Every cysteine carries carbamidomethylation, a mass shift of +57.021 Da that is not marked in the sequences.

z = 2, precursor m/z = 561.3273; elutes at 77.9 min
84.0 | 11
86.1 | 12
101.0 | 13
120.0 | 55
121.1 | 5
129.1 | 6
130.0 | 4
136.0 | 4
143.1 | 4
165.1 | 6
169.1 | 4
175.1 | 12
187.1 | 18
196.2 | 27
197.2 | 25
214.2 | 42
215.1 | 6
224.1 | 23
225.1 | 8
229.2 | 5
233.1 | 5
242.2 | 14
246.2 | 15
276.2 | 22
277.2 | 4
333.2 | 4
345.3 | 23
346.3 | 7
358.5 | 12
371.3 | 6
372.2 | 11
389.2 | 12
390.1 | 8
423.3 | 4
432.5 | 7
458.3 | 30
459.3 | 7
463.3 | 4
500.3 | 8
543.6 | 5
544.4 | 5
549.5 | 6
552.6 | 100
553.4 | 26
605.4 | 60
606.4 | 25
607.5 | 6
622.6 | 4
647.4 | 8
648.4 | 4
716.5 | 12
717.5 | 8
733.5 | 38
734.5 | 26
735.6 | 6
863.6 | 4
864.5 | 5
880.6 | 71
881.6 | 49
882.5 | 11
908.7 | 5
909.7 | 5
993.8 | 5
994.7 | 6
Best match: QLFQFIVAR (confident, 99%)
Formula: C54H84N14O12
Calculated monoisotopic mass: 1120.6393 Da
Bonds covered: 8 of 8
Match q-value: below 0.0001
Source protein: Proteophosphoglycan ppg4, related (TGME49_224540, S8F0G0)
Position in protein: 3372-3380
Protein's organism: Toxoplasma gondii
Measured neutral mass: 1120.640 Da
Stretches of unproven order: none
Peak identities:
84.0 | 11 unknown
86.1 | 12 imm. L/I
101.0 | 13 a1
120.0 | 55 imm. F
121.1 | 5 unknown
129.1 | 6 unknown
130.0 | 4 unknown
136.0 | 4 unknown
143.1 | 4 unknown
165.1 | 6 unknown
169.1 | 4 unknown
175.1 | 12 y1
187.1 | 18 unknown
196.2 | 27 unknown
197.2 | 25 unknown
214.2 | 42 a2
215.1 | 6 unknown
224.1 | 23 b2-H2O
225.1 | 8 unknown
229.2 | 5 y2-NH3
233.1 | 5 unknown
242.2 | 14 b2
246.2 | 15 y2
276.2 | 22 unknown
277.2 | 4 unknown
333.2 | 4 unknown
345.3 | 23 y3
346.3 | 7 unknown
358.5 | 12 unknown
371.3 | 6 b3-H2O
372.2 | 11 b3-NH3
389.2 | 12 b3
390.1 | 8 unknown
423.3 | 4 unknown
432.5 | 7 unknown
458.3 | 30 y4
459.3 | 7 y4+i
463.3 | 4 unknown
500.3 | 8 b4-NH3
543.6 | 5 unknown
544.4 | 5 unknown
549.5 | 6 unknown
552.6 | 100 parent-H2O²⁺
553.4 | 26 unknown
605.4 | 60 y5
606.4 | 25 y5+i
607.5 | 6 unknown
622.6 | 4 unknown
647.4 | 8 b5-NH3
648.4 | 4 b5-NH3+i
716.5 | 12 y6-NH3
717.5 | 8 unknown
733.5 | 38 y6
734.5 | 26 unknown
735.6 | 6 unknown
863.6 | 4 y7-NH3
864.5 | 5 unknown
880.6 | 71 y7
881.6 | 49 y7+i
882.5 | 11 unknown
908.7 | 5 unknown
909.7 | 5 unknown
993.8 | 5 y8
994.7 | 6 unknown

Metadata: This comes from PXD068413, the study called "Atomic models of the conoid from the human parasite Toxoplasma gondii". Sample source (organism): Toxoplasma gondii. The digestion used trypsin. Spectra from Orbitrap Eclipse. Expect fragment mass errors of up to 0.5 m/z.